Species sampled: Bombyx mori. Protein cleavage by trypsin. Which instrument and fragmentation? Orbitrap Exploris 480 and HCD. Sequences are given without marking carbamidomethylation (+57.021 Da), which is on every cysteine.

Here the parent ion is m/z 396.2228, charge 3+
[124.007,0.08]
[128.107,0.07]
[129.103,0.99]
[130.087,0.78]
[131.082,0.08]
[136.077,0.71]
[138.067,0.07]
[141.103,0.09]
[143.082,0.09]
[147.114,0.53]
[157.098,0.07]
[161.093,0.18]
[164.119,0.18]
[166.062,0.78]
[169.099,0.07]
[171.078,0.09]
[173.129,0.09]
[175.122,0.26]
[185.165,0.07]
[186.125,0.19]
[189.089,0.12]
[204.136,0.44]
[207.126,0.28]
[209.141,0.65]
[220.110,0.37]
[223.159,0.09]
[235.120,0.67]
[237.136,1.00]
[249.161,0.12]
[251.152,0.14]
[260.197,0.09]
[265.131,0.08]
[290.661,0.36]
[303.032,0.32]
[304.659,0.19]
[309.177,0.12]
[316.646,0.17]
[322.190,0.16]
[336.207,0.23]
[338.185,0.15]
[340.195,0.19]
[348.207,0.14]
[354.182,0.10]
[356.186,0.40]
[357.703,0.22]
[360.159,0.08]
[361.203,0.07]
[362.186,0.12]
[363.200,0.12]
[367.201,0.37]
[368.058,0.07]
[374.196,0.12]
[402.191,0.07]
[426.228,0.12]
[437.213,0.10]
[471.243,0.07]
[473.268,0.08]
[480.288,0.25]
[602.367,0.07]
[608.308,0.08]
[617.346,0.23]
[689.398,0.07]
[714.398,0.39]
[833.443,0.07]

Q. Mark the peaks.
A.
y1 +K: 147.11
y2 +G: 204.14
y3 +Y: 367.20
y4 +L: 480.29
y5 +H: 617.35
y5^2: 309.18
y6 +P: 714.40
y6^2: 357.70
y9^3 +HVH: 363.20
b2 +VH: 237.14
b3 +V: 336.21
b4 +H: 473.27
y1-H2O: 129.10
y1-NH3: 130.09
y2-H2O: 186.13
a2: 209.14
HP-CO internal: 207.13
HL-CO internal: 223.16
HP internal: 235.12
HL internal: 251.15
PHL internal: 348.21
HVH internal: 374.20
HLYG internal: 471.24
imm Y: 136.08

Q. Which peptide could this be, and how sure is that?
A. VHVHPHLYGK (confident, 99%)